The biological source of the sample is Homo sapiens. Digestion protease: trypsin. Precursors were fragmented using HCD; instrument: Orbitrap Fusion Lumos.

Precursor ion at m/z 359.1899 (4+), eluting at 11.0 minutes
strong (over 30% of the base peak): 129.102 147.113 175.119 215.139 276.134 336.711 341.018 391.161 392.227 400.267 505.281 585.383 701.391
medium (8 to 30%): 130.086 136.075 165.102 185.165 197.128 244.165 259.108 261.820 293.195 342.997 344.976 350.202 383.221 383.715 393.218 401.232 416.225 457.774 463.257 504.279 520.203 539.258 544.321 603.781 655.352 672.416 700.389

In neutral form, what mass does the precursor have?
1432.730 Da. Working: subtract the proton mass 1.00728 from the m/z, then multiply by 4.

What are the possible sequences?
FQDELESGKRPK
Chance of being right: 0.99

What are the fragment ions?
y(1)-H2O 129.102
y(1)-NH3 130.086
y(1) 147.113
y(2) 244.165
b(2)-NH3 259.108
b(2) 276.134
y(5)^2+ 293.195
y(6)^2+ 336.711
b(3) 391.161
y(7)-H2O^2+ 392.227
y(3) 400.267
y(7)^2+ 401.232
y(8)^2+ 457.774
b(4) 520.203
y(5) 585.383
y(6) 672.416

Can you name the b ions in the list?
b2, b3 and b4.

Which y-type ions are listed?
y1, y2, y3, y5, y6, y7 and y8.

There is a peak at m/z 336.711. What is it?
Identity of m/z 336.711: y(6)^2+ - the last 6 residues (SGKRPK), charge 2+.

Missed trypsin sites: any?
Missed after K9; count 1.